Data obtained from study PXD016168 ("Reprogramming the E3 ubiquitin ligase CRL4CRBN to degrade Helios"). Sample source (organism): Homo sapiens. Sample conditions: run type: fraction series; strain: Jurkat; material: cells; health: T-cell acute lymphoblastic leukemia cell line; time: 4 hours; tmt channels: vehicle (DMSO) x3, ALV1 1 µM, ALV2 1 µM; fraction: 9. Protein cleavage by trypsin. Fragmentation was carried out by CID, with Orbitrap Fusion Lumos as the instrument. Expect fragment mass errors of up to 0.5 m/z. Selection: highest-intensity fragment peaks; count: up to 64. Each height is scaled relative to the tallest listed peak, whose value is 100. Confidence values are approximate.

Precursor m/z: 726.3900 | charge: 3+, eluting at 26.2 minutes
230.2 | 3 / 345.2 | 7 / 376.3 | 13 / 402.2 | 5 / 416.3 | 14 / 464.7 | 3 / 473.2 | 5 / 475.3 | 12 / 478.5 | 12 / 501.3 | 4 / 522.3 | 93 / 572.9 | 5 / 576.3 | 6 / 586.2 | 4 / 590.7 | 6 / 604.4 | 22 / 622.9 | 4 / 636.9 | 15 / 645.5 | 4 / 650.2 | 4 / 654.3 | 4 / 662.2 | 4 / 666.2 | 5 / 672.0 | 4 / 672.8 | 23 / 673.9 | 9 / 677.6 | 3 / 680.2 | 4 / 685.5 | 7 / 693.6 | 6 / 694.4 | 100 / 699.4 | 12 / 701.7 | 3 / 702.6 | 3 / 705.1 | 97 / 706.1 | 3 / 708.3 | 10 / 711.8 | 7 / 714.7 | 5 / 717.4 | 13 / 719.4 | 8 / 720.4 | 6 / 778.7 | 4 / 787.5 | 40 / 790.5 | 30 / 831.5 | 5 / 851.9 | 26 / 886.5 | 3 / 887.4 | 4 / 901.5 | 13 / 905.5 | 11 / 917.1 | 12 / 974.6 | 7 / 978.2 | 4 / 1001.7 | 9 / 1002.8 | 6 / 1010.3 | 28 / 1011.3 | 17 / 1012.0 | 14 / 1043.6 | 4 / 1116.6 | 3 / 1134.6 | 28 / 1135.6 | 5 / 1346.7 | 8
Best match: [TMT6plex]-DK[TMT6plex]EPDTQDADEVK[TMT6plex]
P(correct): 99%
Modifications: a TMT 6/10/11-plex tag on the N-terminus, a TMT 6/10/11-plex tag on K2 and a TMT 6/10/11-plex tag on K13 | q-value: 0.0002 | Source protein: Kinesin heavy chain isoform 5A (KIF5A, Q12840) | Observed mass: 2176.148 Da
Assigned peaks:
345.2 → b1
376.3 → y1
416.3 → b3 2+
475.3 → y2
522.3 → b5 2+
572.9 → b6 2+
604.4 → y3
636.9 → b7 2+
694.4 → b8 2+
719.4 → y4
787.5 → b10 2+
790.5 → y5
831.5 → b3
851.9 → b11 2+
887.4 → y6-H2O
901.5 → b12 2+
905.5 → y6
917.1 → y12 2+
1043.6 → b5
1134.6 → y8
1135.6 → y8 iso1
1346.7 → y10